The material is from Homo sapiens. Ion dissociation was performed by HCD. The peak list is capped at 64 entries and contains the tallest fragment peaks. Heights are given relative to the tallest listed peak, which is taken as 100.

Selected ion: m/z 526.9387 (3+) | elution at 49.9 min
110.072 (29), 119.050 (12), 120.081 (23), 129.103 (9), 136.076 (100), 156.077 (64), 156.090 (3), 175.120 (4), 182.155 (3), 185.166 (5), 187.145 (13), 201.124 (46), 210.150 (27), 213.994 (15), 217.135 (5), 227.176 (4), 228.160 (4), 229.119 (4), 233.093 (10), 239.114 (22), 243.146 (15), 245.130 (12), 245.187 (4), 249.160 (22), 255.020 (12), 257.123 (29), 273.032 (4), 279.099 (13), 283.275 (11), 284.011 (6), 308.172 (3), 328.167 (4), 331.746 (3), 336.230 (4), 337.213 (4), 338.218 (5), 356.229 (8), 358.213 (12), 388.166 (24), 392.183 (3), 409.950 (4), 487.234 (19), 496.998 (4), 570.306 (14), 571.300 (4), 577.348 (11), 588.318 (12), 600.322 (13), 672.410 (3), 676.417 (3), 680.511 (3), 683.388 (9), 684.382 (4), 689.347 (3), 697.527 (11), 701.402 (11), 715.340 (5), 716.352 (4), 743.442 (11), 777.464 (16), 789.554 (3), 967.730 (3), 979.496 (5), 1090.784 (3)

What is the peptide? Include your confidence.
#1 KNTPFLYDLVMTH: 99%

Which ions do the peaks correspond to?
{"imm. Y": 136.076, "y1": 156.077, "internal DL-CO": 201.124, "y2": 257.123, "imm. H": 110.072, "y3": 388.166, "imm. F": 120.081, "y2-H2O": 239.114, "y4": 487.234, "b2": 243.146, "b5-H2O": 570.306, "y5": 600.322, "internal YD": 279.099, "b5": 588.318, "internal PFL": 358.213, "internal PF": 245.130, "b6": 701.402, "b6-H2O": 683.388, "b8": 979.496, "internal PF-CO": 217.135, "y6": 715.340, "b6-NH3": 684.382, "internal DL": 229.119, "internal LYD": 392.183}

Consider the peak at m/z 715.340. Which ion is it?
The ion y6 gives the peak at m/z 715.340; it corresponds to the last 6 residues (DLVMTH), charge 1+.

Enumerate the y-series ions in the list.
y1, y2, y3, y4, y5 and y6.

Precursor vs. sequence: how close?
The calculated m/z equals 526.9377; accordingly, the error equals +1.9 ppm.

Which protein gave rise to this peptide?
Histone-binding protein RBBP4 (RBBP4, Q09028), residues 26 to 38; number of other genes with the same peptide: 1.